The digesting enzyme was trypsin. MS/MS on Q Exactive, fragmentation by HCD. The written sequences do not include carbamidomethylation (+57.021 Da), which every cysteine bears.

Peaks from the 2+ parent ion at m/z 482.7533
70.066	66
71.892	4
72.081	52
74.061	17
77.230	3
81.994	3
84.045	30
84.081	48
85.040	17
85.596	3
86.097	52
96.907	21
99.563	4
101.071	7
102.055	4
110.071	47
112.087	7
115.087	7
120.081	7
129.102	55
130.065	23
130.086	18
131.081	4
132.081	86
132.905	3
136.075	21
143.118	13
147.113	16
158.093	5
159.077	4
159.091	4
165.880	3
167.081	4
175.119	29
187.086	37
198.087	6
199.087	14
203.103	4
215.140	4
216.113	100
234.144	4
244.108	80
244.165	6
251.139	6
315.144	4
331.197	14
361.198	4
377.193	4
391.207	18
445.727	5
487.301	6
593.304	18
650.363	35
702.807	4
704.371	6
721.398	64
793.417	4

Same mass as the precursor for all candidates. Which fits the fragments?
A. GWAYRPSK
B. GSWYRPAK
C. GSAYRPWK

Answer: A

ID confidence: confident, 99%
Fragment matches:
m/z 70.066: imm P
m/z 84.081: imm K-17
m/z 112.087: imm R-17
m/z 129.102: y1-18
m/z 130.086: y1-17
m/z 136.075: imm Y
m/z 147.113: y1
m/z 159.091: imm W
m/z 216.113: a2
m/z 234.144: y2
m/z 244.108: b2
m/z 315.144: b3
m/z 331.197: y3
m/z 361.198: y6^2
m/z 391.207: internal AYR
m/z 445.727: y7-17^2
m/z 487.301: y4
m/z 650.363: y5
m/z 704.371: y6-17
m/z 721.398: y6